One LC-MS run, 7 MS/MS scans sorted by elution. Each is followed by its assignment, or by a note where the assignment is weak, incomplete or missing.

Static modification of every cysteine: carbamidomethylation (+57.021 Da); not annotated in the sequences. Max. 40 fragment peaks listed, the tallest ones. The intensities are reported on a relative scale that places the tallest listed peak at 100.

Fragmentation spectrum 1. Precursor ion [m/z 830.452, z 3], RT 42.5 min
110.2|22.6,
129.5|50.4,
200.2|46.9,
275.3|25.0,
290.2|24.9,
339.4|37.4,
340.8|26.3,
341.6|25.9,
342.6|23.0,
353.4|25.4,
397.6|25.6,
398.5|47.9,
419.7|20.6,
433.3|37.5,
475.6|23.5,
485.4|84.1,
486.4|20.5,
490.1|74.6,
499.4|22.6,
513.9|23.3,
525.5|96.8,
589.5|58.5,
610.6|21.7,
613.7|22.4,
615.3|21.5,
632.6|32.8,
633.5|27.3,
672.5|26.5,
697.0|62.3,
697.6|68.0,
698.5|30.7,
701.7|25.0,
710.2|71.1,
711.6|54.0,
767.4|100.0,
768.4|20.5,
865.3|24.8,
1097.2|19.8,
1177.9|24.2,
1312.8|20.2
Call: SPRPTSAPAIAQSQVTEGPGAPIKK picked at isotope +1 (confidence 40%); SPRPTSAPAIAQSQ[Deamidated]VTEGPGAPIKK (confidence 30%); another sequence or form (confidence 30%)
The 1 Da shift has two readings: isotope or deamidation.
Peak identities, assuming the first:
- 275.3: y2
- 397.6: b8++
- 433.3: b9++
- 485.4: y4
- 486.4: y4 iso1
- 490.1: b10++
- 499.4: y10++
- 525.5: b11++
- 589.5: b12++
- 632.6: b13++
- 697.0: b14++
- 710.2: y7
- 767.4: y8
- 768.4: y8 iso1
- 865.3: b9
- 1177.9: b12

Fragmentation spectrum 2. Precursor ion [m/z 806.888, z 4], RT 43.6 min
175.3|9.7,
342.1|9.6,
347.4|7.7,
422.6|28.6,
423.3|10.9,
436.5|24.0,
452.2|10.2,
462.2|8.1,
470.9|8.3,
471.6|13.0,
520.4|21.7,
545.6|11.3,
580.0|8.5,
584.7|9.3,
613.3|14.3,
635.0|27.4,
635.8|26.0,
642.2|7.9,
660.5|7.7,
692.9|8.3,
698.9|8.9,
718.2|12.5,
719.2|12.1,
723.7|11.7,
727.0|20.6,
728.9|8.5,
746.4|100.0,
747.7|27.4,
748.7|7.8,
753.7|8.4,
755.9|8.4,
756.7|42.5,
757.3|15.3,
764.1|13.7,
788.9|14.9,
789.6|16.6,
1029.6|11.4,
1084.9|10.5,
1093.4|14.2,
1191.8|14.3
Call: RPQYSNPPVQGEVMEGADNQGAGEQ[Deamidated]GRPVR (confidence 25%); RPQYSNPPVQGEVMEGADN[Deamidated]QGAGEQGRPVR (confidence 25%); RPQYSNPPVQGEVMEGADNQ[Deamidated]GAGEQGRPVR (confidence 20%); RPQYSNPPVQGEVMEGADNQGAGEQGRPVR picked at isotope +1 (confidence 15%); another sequence or form (confidence 15%)
Peak identities, assuming the first:
- 175.3: y1
- 422.6: b7++
- 470.9: b8++
- 520.4: b9++
- 613.3: b11++
- 692.9: y13++
- 727.0: b13++
- 746.4: b6
- 756.7: y15++
- 1029.6: y20++
- 1093.4: y21++
- 1191.8: y23++

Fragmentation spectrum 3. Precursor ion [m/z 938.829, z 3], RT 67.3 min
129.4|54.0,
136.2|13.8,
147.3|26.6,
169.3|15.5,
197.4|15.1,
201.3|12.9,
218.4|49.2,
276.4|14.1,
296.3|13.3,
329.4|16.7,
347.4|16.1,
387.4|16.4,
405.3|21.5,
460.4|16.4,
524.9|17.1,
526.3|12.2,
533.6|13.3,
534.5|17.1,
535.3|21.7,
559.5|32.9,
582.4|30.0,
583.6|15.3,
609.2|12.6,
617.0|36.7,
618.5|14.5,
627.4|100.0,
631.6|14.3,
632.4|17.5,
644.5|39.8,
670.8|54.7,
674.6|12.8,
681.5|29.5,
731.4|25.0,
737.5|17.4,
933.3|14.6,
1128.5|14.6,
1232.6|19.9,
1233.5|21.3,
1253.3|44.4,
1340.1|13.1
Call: KFEQGFITDPVVLSPSHTVGDVLEAK picked at isotope +1 (confidence 30%); another sequence or form (confidence 70%)
Peak identities:
- 129.4: y1-H2O
- 147.3: y1
- 201.3: y2-NH3
- 218.4: y2
- 276.4: b2
- 329.4: y3-H2O
- 347.4: y3
- 387.4: b3-H2O
- 405.3: b3
- 460.4: y4
- 533.6: b4 or b9++
- 535.3: y10++
- 559.5: y5
- 582.4: b10++
- 670.8: y13++
- 674.6: y6
- 681.5: b12++
- 731.4: y7
- 737.5: b6
- 1128.5: b21++

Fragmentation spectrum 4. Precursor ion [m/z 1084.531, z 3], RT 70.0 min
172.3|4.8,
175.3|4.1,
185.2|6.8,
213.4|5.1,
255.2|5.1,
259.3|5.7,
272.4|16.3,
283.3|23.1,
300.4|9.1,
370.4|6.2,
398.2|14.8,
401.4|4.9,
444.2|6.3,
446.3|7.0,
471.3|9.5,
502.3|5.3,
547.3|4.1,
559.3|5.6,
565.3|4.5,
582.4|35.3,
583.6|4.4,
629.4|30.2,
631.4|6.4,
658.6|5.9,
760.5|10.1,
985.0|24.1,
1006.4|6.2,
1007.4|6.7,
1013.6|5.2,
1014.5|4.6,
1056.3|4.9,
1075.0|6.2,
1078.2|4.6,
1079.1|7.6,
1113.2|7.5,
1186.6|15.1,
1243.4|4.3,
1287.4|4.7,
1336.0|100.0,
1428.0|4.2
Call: DPSPGQPSNFIVPFQEQAWQ[Deamidated]RPDGQPATR (confidence 25%); DPSPGQPSNFIVPFQ[Deamidated]EQAWQRPDGQPATR (confidence 25%); DPSPGQPSNFIVPFQEQ[Deamidated]AWQRPDGQPATR (confidence 25%); DPSPGQPSNFIVPFQEQAWQRPDGQPATR picked at isotope +1 (confidence 5%); another sequence or form (confidence 20%)
Peak identities, assuming the first:
- 175.3: y1
- 185.2: a2
- 259.3: y2-NH3
- 272.4: a3
- 300.4: b3
- 444.2: y4
- 565.3: b6-NH3
- 582.4: b6
- 583.6: b6 iso1
- 629.4: y6
- 985.0: y26+++
- 1007.4: y17++
- 1113.2: y19++
- 1186.6: y20++
- 1287.4: y22++
- 1336.0: y23++

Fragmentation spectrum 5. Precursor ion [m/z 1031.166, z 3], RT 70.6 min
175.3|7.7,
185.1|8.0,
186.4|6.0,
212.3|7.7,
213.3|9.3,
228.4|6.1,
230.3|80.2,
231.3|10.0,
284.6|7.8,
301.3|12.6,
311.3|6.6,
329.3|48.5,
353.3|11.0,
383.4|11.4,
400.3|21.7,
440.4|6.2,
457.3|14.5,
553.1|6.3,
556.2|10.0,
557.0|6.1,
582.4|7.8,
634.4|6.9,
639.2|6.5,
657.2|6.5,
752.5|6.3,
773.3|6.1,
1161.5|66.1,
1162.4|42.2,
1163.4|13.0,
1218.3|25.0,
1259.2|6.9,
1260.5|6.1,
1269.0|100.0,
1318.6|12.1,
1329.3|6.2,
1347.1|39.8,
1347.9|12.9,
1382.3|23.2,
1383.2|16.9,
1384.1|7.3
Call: DNVAGVTLPVFEHYHEGTDSYELTGLAR[Deamidated] (confidence 25%); another sequence or form (confidence 75%)
Peak identities:
- 212.3: b2-H2O
- 230.3: b2
- 301.3: a3
- 311.3: b3-H2O
- 329.3: b3
- 383.4: b4-NH3
- 400.3: b4
- 440.4: b5-NH3
- 457.3: b5
- 556.2: b6
- 657.2: b7
- 752.5: b8-H2O
- 1161.5: y20++
- 1218.3: y21++
- 1269.0: y22++
- 1318.6: y23++
- 1329.3: b24-H2O++
- 1347.1: y24++
- 1382.3: y25++

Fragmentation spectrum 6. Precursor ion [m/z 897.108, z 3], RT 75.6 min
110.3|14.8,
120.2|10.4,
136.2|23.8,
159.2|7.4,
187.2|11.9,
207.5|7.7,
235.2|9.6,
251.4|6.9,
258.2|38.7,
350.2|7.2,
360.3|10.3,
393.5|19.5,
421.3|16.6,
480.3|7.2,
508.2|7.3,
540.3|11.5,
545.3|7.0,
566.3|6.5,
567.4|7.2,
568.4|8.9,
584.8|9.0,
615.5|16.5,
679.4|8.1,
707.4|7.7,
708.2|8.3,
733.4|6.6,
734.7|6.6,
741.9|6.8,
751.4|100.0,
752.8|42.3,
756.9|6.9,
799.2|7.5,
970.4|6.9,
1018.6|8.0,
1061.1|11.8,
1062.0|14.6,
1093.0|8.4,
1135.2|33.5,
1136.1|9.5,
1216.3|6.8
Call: ADAYFSPIHSQLEHLLDPSSFTGR picked at isotope +1 (confidence 85%); ADAYFSPIHSQ[Deamidated]LEHLLDPSSFTGR (confidence 5%)
The 1 Da shift has two readings: isotope or deamidation.
Mods: none; Calculated mass: 2687.2980 Da; Protein's organism: Mus musculus
Peak identities, assuming the first:
- 110.3: H immonium
- 120.2: F immonium
- 136.2: Y immonium
- 159.2: a2
- 187.2: b2
- 258.2: b3
- 421.3: b4
- 480.3: y4
- 540.3: a5
- 545.3: b10++
- 567.4: y5
- 568.4: b5
- 615.5: y11++
- 708.2: y19+++ or b19+++
- 733.4: y7-H2O
- 751.4: y7
- 756.9: y20+++
- 799.2: b14++
- 1061.1: y19++
- 1093.0: y10
- 1216.3: y21++

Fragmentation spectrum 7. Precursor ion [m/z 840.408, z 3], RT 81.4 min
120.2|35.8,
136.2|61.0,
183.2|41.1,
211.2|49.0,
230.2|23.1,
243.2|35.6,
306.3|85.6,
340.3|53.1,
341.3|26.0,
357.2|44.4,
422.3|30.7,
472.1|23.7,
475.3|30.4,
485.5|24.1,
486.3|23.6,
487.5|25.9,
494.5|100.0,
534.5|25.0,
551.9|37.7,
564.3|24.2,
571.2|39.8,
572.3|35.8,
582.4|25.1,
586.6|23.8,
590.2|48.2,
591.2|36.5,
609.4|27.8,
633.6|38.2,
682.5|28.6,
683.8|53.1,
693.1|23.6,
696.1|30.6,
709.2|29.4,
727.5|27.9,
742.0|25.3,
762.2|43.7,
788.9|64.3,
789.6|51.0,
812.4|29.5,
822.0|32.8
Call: IENPNQFVPLYTDPQEVLDMR picked at isotope +1 (confidence 30%); IENPN[Deamidated]QFVPLYTDPQEVLDMR (confidence 30%); IENPNQ[Deamidated]FVPLYTDPQEVLDMR (confidence 15%); IENPNQFVPLYTDPQ[Deamidated]EVLDMR (confidence 5%); another sequence or form (confidence 20%)
Peak identities, assuming the first:
- 120.2: F immonium
- 136.2: Y immonium
- 211.2: y3++
- 243.2: b2
- 306.3: y2
- 357.2: b3
- 494.5: y8++
- 534.5: y4
- 551.9: y9++
- 633.6: y5
- 683.8: y11++
- 709.2: b12++
- 762.2: y6
- 788.9: y13++

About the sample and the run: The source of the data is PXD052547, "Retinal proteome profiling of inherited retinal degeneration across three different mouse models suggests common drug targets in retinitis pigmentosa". The sample was prepared from Mus musculus. The study profiles the retinal proteome of three inherited retinal degeneration mouse models (rd10, RhoP23H/WT and Rpe65 knockout) against age- and sex-matched wild-type mice to find shared disease pathways and drug targets in retinitis pigmentosa. Cohorts were raised at two institutions and measured in three facilities with data-dependent or data-independent acquisition. The runs here are P23H heterozygous retinas from one data-dependent acquisition cohort. Recorded for this sample: material: retina; genotype: RhoP23H/WT heterozygous; health: retinitis pigmentosa model (autosomal dominant). Proteolysis: trypsin. The peptide ions were fragmented by HCD; the mass spectrometer was Orbitrap Fusion Lumos. Fragments were measured at unit resolution, so match them within 0.5 m/z.